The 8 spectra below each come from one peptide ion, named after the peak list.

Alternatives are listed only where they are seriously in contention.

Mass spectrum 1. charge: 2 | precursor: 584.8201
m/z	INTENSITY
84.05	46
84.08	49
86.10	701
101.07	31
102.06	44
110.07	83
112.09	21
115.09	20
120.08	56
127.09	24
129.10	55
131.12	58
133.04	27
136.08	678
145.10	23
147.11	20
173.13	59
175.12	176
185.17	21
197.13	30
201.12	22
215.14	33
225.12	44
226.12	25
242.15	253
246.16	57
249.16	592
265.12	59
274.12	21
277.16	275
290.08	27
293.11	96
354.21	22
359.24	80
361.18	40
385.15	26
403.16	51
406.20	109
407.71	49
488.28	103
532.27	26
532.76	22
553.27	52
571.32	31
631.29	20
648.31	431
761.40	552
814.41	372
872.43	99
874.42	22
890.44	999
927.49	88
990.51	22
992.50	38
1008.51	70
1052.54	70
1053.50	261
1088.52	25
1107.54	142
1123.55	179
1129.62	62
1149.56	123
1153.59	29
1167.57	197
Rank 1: LQIPQLDGER, probability 90%
Precursor mass error: +0.7 ppm
Cleavages seen: 4 of 9
From protein: Ribosomal RNA small subunit methyltransferase G (rsmG, A0A7H8UB25)
Annotated peaks:
imm E-18	84.05
imm L/I	86.10
imm Q	101.07
imm E	102.06
imm R-17	112.09
y1	175.12
b2-17	225.12
b2	242.15
y3	361.18
y7^2	407.71
y7	814.41
y8	927.49

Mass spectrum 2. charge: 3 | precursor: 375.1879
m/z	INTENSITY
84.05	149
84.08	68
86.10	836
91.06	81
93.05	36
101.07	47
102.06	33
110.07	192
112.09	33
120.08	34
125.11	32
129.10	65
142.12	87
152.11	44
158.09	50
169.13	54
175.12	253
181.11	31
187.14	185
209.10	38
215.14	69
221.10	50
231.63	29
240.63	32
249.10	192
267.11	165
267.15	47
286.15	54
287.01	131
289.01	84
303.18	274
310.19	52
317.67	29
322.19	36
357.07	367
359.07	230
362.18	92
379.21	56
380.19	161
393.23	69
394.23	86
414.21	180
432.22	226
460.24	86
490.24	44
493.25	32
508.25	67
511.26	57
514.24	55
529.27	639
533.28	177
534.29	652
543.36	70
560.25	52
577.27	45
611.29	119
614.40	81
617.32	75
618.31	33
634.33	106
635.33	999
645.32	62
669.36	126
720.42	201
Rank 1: EHLQSPEQR, probability 99%
Precursor mass error: +0.1 ppm
Cleavages seen: 7 of 8
From protein: Succinate dehydrogenase iron-sulfur subunit (sdhB, A0A7H8UKA4)
Annotated peaks:
imm E-18	84.05
imm L/I	86.10
imm Q	101.07
a1	102.06
imm H	110.07
imm R-17	112.09
y1-17	158.09
y1	175.12
b2-18	249.10
b2	267.11
y2-17	286.15
y2	303.18
b3-18	362.18
internal HLQ	379.21
b3	380.19
y3-18	414.21
y3	432.22
b4-18	490.24
b4	508.25
y4-18	511.26
y4	529.27
b5-18	577.27

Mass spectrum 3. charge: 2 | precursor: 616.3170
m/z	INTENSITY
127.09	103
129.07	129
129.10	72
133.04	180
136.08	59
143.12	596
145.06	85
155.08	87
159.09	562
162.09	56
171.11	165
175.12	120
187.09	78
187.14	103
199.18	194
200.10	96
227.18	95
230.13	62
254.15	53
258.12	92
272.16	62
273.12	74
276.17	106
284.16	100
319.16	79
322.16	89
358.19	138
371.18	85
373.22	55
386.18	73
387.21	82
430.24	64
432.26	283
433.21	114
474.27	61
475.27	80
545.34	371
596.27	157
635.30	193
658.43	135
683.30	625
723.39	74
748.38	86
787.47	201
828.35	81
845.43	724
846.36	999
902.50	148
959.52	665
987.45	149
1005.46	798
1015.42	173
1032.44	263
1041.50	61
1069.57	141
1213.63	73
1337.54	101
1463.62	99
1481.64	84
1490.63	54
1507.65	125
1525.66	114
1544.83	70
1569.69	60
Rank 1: SGQGDEILGVTR, probability 99%
Precursor mass error: -0.8 ppm
Cleavages seen: 9 of 11
From protein: Protein lysine acetyltransferase (pat, A0A7H8UE80)
Annotated peaks:
b2	145.06
y1	175.12
b3	273.12
y2	276.17
y4	432.26
y5	545.34
y6	658.43
y7	787.47
y8	902.50
y9	959.52
y10-18	1069.57

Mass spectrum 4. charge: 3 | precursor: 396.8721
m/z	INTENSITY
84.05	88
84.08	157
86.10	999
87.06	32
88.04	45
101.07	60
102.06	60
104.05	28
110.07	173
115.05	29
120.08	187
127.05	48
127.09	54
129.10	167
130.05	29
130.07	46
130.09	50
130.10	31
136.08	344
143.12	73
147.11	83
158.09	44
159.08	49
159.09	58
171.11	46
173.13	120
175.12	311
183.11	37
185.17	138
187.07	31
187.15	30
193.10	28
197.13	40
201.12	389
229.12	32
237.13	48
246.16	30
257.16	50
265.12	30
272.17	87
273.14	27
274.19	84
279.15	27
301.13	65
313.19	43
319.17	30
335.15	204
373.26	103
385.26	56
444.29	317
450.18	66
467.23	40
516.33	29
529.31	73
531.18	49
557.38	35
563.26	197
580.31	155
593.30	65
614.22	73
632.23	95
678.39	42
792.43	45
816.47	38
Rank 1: HYDDTLAVVR, probability 99%
Precursor mass error: +0.8 ppm
Cleavages seen: 7 of 9
From protein: tRNA sulfurtransferase (thiI, A0A7H8UKT2)
Annotated peaks:
imm L/I	86.10
imm D	88.04
imm H	110.07
imm Y	136.08
internal AV-28	143.12
y1-17	158.09
internal AV	171.11
y1	175.12
y2-17	257.16
a2	273.14
y2	274.19
b2	301.13
y3	373.26
y4	444.29
b4	531.18
y5	557.38
b5-18	614.22
b5	632.23

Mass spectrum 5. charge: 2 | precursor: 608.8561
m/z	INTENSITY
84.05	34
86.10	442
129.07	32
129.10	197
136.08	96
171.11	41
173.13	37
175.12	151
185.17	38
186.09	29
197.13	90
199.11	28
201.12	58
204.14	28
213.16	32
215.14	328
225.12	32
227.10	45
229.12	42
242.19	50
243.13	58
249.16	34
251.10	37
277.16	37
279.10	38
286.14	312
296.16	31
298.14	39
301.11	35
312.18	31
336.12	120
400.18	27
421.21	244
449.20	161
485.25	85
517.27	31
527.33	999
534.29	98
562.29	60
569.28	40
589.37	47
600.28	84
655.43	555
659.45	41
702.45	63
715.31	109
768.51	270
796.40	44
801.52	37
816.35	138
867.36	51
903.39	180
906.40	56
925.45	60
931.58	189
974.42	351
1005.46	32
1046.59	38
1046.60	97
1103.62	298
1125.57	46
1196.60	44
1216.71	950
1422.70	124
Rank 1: LGDYLKPLAAR, probability 99%
Precursor mass error: +0.1 ppm
Cleavages seen: 7 of 10
From protein: Glycerol dehydrogenase (HWQ14_05705, A0A7H8UBP2)
Annotated peaks:
imm L/I	86.10
imm Y	136.08
b2	171.11
y1	175.12
internal LK	242.19
internal YL-28	249.16
internal DY-28	251.10
internal YL	277.16
internal DY	279.10
b3	286.14
internal GDY	336.12
a4	421.21
b4	449.20
y5	527.33
a5	534.29
b5	562.29
y6	655.43
y7	768.51
y8	931.58
y9	1046.60
y10	1103.62
precursor	1216.71

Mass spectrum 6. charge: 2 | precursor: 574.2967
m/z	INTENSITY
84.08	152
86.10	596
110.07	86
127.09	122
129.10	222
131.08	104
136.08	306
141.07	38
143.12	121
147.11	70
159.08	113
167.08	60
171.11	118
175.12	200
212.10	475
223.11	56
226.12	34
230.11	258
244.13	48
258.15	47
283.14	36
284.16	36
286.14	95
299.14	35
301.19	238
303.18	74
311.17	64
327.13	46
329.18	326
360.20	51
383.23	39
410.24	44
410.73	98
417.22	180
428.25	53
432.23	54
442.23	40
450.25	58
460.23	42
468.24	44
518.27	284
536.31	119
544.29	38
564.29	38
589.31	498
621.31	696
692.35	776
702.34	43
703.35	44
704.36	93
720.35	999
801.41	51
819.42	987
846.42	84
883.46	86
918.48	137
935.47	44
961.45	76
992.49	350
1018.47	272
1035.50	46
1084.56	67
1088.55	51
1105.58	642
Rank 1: ASAVVMATGGAGR, probability 99%
Precursor mass error: -2.3 ppm
Cleavages seen: 10 of 12
From protein: Fumarate reductase flavoprotein subunit (frdA, A0A7H8U9Y7)
Annotated peaks:
a2	131.08
b2-18	141.07
internal AV-28	143.12
b2	159.08
internal AV	171.11
y1	175.12
b3-18	212.10
b3	230.11
internal SAV	258.15
a4	301.19
y3	303.18
b4-18	311.17
b4	329.18
y4	360.20
b5-18	410.24
y5	417.22
b5	428.25
y6	518.27
y7	589.31
y8-18	702.34
y8	720.35
y9-18	801.41
y9	819.42
y10	918.48

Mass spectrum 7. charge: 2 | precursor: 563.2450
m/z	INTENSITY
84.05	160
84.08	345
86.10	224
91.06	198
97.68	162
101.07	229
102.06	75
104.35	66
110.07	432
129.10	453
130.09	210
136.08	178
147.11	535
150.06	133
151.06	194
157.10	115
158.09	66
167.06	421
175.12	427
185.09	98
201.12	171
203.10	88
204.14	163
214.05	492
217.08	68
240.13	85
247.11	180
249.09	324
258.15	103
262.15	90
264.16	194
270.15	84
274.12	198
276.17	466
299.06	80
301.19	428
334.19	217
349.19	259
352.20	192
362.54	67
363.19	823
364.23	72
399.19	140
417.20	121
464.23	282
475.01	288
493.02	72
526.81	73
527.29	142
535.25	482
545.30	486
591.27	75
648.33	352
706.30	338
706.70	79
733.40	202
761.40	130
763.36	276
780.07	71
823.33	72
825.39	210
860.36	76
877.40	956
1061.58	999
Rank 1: TM[Oxidation]NDIADSSR, probability 99%
Precursor mass error: -1.2 ppm
Cleavages seen: 7 of 9
From protein: Tar ligand binding domain-containing protein (HWQ14_17530, A0A7H8UHD9)
Annotated peaks:
imm L/I	86.10
y1-17	158.09
y1	175.12
b2-64	185.09
b2	249.09
y2	262.15
y3	349.19
y5	535.25
y6	648.33
y7	763.36
y8	877.40

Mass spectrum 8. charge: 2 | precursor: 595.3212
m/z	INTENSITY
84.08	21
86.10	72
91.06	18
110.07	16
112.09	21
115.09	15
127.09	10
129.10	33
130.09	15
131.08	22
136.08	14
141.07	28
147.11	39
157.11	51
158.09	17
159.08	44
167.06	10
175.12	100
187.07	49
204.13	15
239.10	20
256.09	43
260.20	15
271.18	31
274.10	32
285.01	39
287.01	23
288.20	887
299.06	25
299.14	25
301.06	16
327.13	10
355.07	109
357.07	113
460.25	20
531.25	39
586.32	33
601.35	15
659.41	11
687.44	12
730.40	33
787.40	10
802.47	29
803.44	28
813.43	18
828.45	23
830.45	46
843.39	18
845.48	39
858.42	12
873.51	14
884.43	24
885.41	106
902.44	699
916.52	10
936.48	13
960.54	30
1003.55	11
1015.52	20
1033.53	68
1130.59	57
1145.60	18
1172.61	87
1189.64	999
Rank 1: RPTFVEGDIR, probability 99%
Precursor mass error: +2.3 ppm
Cleavages seen: 7 of 9
From protein: UDP-glucose 4-epimerase (galE, A0A7H8UJB7)
Annotated peaks:
imm L/I	86.10
imm R-17	112.09
y1-18	157.11
y1-17	158.09
internal EG-28	159.08
y1	175.12
internal EG	187.07
y2-17	271.18
y2	288.20
y4	460.25
precursor-18^2	586.32
b5	601.35
b7	787.40
b8-18	884.43
b8-17	885.41
b8	902.44
y8	936.48
b9	1015.52
y9	1033.53
precursor	1189.64

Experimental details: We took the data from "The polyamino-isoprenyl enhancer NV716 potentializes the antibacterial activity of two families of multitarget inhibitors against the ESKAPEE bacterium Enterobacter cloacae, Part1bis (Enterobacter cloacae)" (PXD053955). Material from Enterobacter cloacae was analysed. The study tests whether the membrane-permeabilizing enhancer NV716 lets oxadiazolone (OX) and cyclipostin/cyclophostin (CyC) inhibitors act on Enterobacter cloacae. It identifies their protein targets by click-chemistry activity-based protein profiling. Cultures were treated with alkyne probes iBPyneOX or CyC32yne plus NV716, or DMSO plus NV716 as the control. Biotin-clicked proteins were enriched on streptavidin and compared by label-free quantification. Proteins were cut into peptides with trypsin. Spectra from Q Exactive Plus. Note that fragments of known charge are reported as if singly charged.